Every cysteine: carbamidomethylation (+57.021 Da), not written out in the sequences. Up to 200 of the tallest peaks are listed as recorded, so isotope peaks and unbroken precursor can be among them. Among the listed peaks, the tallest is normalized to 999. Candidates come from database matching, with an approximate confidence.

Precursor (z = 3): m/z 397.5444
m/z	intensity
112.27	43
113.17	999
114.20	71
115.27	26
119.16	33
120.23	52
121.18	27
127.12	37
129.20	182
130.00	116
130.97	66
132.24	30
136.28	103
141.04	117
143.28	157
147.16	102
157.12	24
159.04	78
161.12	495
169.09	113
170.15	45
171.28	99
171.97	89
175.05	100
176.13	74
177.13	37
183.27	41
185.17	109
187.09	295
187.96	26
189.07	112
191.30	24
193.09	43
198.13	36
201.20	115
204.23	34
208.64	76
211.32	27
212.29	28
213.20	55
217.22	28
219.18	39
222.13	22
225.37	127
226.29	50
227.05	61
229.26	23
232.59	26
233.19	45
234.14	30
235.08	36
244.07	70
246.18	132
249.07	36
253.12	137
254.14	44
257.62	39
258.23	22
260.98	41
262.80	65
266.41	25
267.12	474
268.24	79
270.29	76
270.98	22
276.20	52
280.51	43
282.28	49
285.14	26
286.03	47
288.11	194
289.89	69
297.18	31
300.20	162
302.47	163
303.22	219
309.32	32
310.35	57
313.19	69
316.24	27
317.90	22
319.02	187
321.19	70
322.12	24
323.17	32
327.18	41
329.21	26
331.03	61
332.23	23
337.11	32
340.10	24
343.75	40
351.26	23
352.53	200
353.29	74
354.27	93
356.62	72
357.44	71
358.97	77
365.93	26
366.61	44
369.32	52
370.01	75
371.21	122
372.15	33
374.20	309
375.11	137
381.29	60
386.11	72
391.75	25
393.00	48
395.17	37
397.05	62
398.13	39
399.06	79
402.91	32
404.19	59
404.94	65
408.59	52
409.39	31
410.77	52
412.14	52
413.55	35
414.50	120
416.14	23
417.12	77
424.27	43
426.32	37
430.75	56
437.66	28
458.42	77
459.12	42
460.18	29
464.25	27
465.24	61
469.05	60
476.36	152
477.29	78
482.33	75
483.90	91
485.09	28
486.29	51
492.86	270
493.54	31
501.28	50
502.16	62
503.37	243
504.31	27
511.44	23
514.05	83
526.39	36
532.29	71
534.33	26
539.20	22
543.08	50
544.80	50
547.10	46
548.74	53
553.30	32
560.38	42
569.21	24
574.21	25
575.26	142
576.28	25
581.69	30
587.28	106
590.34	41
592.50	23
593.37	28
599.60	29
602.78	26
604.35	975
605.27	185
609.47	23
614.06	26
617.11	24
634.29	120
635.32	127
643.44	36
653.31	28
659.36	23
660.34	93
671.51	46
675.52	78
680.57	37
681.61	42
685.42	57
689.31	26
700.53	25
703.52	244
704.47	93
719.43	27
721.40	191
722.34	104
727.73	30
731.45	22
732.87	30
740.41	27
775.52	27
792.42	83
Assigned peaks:
147.16	y1
161.12	a2
189.07	b2
303.22	y2
352.53	y6^2
374.20	y3
503.37	y4
504.31	y4 13C
587.28	b6
604.35	y5
605.27	y5 13C
703.52	y6
704.47	y6 13C
Ranked matches:
- GMEGLVTEARK: 0.99
Modifications: none
Chemical formula: C49H87N15O17S
Cleavages seen: 7 of 10
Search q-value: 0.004
Residues the ladder does not order: G1-M2, E3-L5

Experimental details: This one is from Methylorubrum extorquens PA1. Conditions of this sample: strain: PA1; material: bacterial cells; setting: in planta (Arabidopsis thaliana phyllosphere). Cleaved with trypsin. Instrument: Orbitrap Fusion, HCD. Fragment tolerance: 0.5 m/z.